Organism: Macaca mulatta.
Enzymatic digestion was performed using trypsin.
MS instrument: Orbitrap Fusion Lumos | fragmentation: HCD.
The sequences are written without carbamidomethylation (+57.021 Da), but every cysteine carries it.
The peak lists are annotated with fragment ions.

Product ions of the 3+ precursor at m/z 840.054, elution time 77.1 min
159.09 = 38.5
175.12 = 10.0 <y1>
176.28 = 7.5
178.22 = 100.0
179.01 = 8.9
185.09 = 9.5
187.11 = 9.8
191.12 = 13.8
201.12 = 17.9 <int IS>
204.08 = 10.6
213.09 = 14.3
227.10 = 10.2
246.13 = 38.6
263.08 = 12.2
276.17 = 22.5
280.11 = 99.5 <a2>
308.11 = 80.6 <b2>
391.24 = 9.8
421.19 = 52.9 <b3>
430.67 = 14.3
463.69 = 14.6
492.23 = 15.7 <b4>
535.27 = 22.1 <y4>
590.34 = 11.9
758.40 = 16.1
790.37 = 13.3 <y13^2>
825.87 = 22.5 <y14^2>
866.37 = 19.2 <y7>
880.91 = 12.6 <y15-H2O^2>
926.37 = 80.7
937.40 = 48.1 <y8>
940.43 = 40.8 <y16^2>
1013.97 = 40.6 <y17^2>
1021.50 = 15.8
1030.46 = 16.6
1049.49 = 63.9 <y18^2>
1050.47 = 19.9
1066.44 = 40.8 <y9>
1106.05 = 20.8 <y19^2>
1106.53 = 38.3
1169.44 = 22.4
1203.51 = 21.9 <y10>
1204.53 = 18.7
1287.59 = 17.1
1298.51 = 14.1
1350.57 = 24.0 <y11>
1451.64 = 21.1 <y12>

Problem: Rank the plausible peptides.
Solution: CFLAFTQAKTFHEASEDCISR (confidence 99%)